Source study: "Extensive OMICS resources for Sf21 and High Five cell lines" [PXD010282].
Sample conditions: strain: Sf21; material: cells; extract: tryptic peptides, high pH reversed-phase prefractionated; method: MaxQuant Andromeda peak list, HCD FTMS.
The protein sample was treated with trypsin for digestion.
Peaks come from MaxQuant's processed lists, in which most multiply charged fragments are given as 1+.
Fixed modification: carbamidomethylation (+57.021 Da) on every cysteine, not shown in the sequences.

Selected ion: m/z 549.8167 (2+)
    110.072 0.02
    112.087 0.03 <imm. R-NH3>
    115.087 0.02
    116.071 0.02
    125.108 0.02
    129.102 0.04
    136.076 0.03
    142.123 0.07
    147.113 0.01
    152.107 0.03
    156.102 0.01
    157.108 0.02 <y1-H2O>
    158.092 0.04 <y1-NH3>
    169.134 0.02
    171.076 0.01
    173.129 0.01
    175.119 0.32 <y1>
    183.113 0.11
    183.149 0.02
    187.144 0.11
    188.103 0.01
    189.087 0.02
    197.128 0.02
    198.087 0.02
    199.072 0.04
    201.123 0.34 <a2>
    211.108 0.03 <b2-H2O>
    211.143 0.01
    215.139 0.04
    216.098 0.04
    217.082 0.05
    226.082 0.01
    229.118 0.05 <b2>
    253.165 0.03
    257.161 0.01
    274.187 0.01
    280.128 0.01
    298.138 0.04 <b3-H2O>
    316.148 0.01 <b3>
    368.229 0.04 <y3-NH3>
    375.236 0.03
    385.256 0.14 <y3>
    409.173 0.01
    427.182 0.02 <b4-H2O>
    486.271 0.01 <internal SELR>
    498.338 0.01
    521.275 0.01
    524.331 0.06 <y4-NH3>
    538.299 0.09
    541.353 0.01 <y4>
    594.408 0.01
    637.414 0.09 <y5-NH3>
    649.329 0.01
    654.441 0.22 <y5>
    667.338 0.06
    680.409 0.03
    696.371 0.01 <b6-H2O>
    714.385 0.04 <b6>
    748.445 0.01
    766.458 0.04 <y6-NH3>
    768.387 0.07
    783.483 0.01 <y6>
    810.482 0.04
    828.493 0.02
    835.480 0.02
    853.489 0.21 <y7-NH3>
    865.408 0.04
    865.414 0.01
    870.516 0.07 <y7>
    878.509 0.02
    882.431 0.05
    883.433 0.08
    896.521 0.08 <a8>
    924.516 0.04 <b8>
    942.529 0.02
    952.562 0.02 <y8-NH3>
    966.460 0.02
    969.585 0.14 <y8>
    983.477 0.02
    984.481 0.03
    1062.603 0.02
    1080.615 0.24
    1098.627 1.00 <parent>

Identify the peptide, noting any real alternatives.
EVSELRPIR
Posterior probability: 0.99
Other contenders: -

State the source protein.
Tubulin-specific chaperone D (LOC118268415, A0A9R0F6J7, Spodoptera frugiperda), residues 1174 to 1182; number of other genes with the same peptide: 2.

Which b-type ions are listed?
b2, b3, b6 and b8.